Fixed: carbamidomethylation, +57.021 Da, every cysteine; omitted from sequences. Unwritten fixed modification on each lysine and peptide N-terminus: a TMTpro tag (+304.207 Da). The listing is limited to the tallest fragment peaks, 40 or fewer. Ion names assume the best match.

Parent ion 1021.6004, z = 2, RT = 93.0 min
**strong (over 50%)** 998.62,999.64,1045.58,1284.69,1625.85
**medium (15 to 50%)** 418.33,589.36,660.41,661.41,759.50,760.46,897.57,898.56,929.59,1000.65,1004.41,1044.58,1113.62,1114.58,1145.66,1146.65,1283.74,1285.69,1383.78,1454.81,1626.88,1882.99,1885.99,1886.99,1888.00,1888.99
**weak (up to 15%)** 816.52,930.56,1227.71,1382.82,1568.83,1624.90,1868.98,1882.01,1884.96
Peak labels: y10 = 998.62 | b8 = 1044.58 | b5 = 759.50 | y13 = 1283.74 | b12-17 = 1383.78 | b4 = 660.41 | b5+i = 760.46 | b13-17 = 1454.81 | b1 = 418.33 | y9 = 897.57 | b3 = 589.36 | b9 = 1145.66 | y11 = 1113.62 | b4+i = 661.41 | b7 = 929.59 | b6 = 816.52 | y17 = 1624.90 | y14 = 1382.82
ID: IGNAVGLDTPASAVALLR
Chance of being right: 90%
Theoretical neutral mass: 2041.1856 Da | Mass error: +0.3 ppm | Share of listed intensity explained: 42% | Backbone bonds with an ion: 8 of 17 | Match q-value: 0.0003 | Residues whose order the peaks leave open: G2-N3, P10-R18

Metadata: Sample species: Streptomyces formicae. Conditions of this sample: material: whole-cell biomass; medium: SFM agar; time: 5 days growth. Protein digestion was performed with trypsin. These are CID spectra acquired on Orbitrap Eclipse. Fragment m/z values are accurate only to about 0.5.